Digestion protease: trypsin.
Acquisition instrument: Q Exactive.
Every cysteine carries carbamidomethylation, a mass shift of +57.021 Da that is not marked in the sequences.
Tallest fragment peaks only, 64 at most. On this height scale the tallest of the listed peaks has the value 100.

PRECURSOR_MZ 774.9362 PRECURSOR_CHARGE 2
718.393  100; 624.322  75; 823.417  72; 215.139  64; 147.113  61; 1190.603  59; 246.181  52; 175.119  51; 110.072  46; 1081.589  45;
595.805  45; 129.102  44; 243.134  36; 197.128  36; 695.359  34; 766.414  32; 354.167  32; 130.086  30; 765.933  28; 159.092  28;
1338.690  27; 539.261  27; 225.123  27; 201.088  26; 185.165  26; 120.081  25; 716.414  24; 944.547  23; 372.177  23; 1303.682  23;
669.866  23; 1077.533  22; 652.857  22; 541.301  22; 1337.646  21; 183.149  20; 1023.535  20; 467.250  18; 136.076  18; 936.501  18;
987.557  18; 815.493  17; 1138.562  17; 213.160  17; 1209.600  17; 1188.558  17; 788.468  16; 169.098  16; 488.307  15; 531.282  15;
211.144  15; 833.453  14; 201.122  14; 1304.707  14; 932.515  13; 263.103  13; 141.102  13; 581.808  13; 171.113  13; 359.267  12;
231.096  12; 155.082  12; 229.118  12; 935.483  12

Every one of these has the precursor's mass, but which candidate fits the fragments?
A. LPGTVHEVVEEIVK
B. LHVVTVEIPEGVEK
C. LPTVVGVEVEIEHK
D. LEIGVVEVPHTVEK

Answer A: LPGTVHEVVEEIVK.

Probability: 99%
What each peak is:
147.113  y1
246.181  y2
359.267  y3
488.307  y4
716.414  y6
815.493  y7
1081.589  y9
541.301  y9^2
669.866  y12^2
718.393  y13^2
211.144  b2
833.453  b8
932.515  b9
531.282  b10^2
1190.603  b11
595.805  b11^2
1303.682  b12
129.102  y1-H2O
130.086  y1-NH3
183.149  a2
765.933  p-H2O^2
766.414  p-NH3^2
155.082  internal PG
185.165  internal IV-CO
201.122  internal TV
213.160  internal IV
215.139  internal EI-CO
225.123  internal EI-H2O
229.118  internal EV
243.134  internal EI
354.167  internal EEI-H2O
372.177  internal EEI
110.072  imm H